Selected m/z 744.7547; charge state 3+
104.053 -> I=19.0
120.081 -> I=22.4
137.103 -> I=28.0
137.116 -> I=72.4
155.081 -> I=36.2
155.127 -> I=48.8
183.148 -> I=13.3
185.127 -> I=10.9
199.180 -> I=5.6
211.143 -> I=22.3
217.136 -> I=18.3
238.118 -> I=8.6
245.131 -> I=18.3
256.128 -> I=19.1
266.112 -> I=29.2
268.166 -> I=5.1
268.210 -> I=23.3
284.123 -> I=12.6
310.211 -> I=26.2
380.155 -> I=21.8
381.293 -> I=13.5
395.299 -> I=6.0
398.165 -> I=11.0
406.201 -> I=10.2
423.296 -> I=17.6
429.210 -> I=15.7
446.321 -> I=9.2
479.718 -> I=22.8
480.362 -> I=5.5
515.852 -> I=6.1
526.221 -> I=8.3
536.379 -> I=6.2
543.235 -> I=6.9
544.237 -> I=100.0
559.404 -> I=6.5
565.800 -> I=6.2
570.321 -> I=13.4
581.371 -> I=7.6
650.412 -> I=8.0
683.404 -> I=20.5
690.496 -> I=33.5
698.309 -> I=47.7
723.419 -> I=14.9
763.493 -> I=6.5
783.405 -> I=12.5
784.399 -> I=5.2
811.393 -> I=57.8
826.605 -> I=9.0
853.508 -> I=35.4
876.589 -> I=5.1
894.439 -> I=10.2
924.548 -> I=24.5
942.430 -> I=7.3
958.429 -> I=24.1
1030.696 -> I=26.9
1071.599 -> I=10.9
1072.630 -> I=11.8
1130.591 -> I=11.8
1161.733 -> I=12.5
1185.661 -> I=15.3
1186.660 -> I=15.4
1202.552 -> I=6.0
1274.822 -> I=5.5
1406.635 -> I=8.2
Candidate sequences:
1. R(+10)FDDPGLM(ox)LMGFK(+8)PLVLLK(+8) (high, 99%)
Elemental formula: C85[13C]18H168N16[15N]8O25S2
Calculated monoisotopic mass: 2231.2421 Da
Organism: Homo sapiens
Observed mass: 2231.242 Da
Peak labels: b4 (544.237), y1-H2O (137.116), b7 (811.393), y1 (155.127), b6 (698.309), internal PG (155.081), y6 (690.496), y9 (1030.696), internal PLV (310.211), b8 (958.429), y2 (268.210), b8^2 (479.718), Imm-F (120.081), internal PL (211.143), Imm-M (104.053), internal LM-CO (217.136), internal LM (245.131), internal PLVL (423.296), b3 (429.210), parent-CH4SO^3 (723.419), y3 (381.293), internal PL-CO (183.148), y10 (1161.733), b7^2 (406.201), internal K(+8)PLV (446.321), y7 (826.605), b4-H2O (526.221), b12 (1406.635), y10^2 (581.371), internal PLVLL (536.379), y9^2 (515.852), b10 (1202.552), y4 (480.362), y11 (1274.822), internal PGL (268.166)

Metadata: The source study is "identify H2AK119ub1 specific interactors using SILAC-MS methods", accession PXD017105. Derived from Homo sapiens. Recorded for this sample: strain: HEK293T; material: nuclear extract pull-down; extract: mononucleosome pull-down, in-gel digest; bait: H2AK119ub1 mononucleosome and unmodified H2A mononucleosome mixed. The digest was prepared with trypsin. The instrument was Q Exactive, and the fragmentation method was HCD.